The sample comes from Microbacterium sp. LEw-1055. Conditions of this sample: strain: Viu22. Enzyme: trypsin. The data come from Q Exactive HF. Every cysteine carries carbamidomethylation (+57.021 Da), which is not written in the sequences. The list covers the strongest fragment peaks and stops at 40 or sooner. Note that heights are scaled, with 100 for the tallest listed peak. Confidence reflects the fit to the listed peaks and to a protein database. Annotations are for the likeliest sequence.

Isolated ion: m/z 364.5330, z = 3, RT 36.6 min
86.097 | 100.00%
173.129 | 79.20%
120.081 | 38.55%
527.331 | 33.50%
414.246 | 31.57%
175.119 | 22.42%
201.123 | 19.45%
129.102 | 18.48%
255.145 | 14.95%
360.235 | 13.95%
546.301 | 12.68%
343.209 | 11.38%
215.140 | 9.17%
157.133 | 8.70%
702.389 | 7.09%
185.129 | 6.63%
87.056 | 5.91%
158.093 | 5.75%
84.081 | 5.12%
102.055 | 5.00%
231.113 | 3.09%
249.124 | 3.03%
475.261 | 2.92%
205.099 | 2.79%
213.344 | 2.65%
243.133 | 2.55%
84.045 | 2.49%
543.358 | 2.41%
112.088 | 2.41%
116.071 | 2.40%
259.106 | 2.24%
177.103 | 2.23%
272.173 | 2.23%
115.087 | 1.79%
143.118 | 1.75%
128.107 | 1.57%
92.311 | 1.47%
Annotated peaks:
| m/z | ion |
|---|---|
| 84.045 | E-H2O immonium |
| 84.081 | K-NH3 immonium |
| 86.097 | L/I immonium |
| 102.055 | E immonium |
| 112.088 | R-NH3 immonium |
| 120.081 | F immonium |
| 158.093 | y1-NH3 |
| 175.119 | y1 |
| 177.103 | int(FG-CO) |
| 205.099 | int(FG) |
| 215.140 | a2 |
| 243.133 | b2 |
| 343.209 | y3-NH3 |
| 360.235 | y3 |
| 475.261 | y4 |
| 702.389 | y7 |
Best match: LEFGVADGKR - 99%
Modifications: none; Elemental formula: C48H78N14O15; Calculated monoisotopic mass: 1090.5771 Da; Mass error: +0.1 ppm; Intensity explained: 48%; Cleavages seen: 5 of 9; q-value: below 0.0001; Neutral mass: 1090.577 Da; Order taken from the database: L1-E2, G4-A6, G8-K9